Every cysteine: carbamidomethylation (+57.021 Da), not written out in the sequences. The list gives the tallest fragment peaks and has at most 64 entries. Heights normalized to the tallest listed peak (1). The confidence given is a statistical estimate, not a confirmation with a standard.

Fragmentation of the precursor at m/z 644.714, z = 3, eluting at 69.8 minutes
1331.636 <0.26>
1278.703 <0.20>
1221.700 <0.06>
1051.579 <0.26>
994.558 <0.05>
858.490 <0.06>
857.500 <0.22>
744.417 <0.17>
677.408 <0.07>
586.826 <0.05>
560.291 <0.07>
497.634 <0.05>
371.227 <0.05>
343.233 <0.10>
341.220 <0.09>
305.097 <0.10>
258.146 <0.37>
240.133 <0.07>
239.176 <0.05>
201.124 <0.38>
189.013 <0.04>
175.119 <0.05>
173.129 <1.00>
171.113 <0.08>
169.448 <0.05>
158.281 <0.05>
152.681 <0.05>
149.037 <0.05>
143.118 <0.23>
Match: TVGIIGIGGLGHLAIQWAR (99%)
Modified residues: none; Calculated mass: 1931.1105 Da; Organism: Sordaria macrospora; Order taken from the database: T1-V2, I5-I7, G9-L10, A14-I15, Q16-A18
Fragment ions: internal-GI-CO = 143.118 | internal-GI = 171.113 | a(2)+ = 173.129 | y(1)+ = 175.119 | b(2)+ = 201.124 | b(3)-H2O+ = 240.133 | b(3)+ = 258.146 | internal-GIIG = 341.220 | a(4)+ = 343.233 | b(4)+ = 371.227 | y(4)+ = 560.291 | y(6)+ = 744.417 | y(7)+ = 857.500 | y(8)+ = 994.558 | y(9)+ = 1051.579 | y(11)+ = 1221.700 | y(12)+ = 1278.703

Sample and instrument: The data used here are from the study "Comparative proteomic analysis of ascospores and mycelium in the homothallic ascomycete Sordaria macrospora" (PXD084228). The sample originates from Sordaria macrospora. The digest was prepared with trypsin. Mass spectrometer: Q Exactive HF. Fragmentation method: HCD.